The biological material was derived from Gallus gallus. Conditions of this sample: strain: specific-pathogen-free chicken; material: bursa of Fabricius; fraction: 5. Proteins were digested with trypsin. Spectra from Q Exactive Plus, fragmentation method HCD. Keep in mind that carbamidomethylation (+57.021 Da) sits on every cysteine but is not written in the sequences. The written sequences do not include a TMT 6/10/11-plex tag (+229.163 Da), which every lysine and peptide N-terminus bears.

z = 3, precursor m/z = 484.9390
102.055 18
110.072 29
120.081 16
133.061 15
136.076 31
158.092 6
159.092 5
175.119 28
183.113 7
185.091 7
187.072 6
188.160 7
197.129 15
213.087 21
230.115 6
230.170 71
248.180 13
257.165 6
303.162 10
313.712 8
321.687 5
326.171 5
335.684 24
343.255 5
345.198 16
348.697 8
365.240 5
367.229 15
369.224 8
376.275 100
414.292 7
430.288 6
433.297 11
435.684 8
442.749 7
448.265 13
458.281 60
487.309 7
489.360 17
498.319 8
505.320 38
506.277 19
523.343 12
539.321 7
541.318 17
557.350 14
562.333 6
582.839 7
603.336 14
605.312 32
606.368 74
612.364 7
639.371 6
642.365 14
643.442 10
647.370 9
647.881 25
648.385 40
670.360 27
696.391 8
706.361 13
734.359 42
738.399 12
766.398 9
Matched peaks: {"376.28": "y(1)+ +K", "505.32": "y(2)+ +E", "606.37": "y(3)+ +T", "345.20": "b(1)+ +D", "458.28": "b(2)+ +L", "605.31": "b(3)+ +M[+15.9949]", "734.36": "b(4)+ +E", "487.31": "y(2)-H2O+", "541.32": "b(3)-CH4SO+", "670.36": "b(4)-CH4SO+", "430.29": "a(2)+", "706.36": "a(4)+", "102.06": "Imm-E", "230.17": "intact tag"}
Possible sequences:
- DLM[+15.9949]EITEK, probability 0.99
Elemental formula: C57[13C]8H111N11[15N]2O21S; Calculated monoisotopic mass: 1451.7947 Da; Intensity explained: 46%; Precursor neutral mass: 1451.795 Da; Order not shown by the fragments: none